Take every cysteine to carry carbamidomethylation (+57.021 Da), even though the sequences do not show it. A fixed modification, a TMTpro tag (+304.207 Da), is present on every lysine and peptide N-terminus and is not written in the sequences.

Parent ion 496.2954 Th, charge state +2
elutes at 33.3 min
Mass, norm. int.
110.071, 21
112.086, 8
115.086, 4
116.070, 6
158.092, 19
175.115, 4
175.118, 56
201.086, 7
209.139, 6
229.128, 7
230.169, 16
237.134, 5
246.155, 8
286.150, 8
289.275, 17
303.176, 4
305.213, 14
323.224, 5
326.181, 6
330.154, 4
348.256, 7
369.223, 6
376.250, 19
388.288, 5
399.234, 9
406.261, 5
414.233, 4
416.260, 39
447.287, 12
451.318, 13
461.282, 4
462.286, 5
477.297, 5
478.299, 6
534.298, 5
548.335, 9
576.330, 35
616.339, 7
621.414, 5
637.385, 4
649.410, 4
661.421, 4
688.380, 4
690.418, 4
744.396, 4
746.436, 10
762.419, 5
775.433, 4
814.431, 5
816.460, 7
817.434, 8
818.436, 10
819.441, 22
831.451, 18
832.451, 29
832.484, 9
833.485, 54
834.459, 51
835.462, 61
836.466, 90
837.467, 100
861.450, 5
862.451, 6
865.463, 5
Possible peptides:
1. AAELGAR, confident
Formula: C36[13C]7H75N11[15N]2O13; Calculated mass: 990.5783 Da; Precursor mass error: -2.1 ppm; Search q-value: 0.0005; Observed mass: 990.576 Da; Residues the ladder does not order: none
Peak labels: R-NH3 immonium = 112.086 | y1-NH3+ = 158.092 | y1+ = 175.118 | y2-NH3+ = 229.128 | y2+ = 246.155 | y3-NH3+ = 286.150 | y3+ = 303.176 | tag ion = 305.213 | a1+ = 348.256 | b1+ = 376.250 | y4-NH3+ = 399.234 | y4+ = 416.260 | b2+ = 447.287 | a3+ = 548.335 | b3+ = 576.330 | y6+ = 616.339 | b5+ = 746.436

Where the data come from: The sample was prepared from Homo sapiens. Sample conditions: strain: IMR-90; material: lung fibroblast culture supernatant (secretome); method: TMT multiplexed, Orbitrap Fusion Lumos; extract: tryptic peptides. Proteolytic enzyme: trypsin.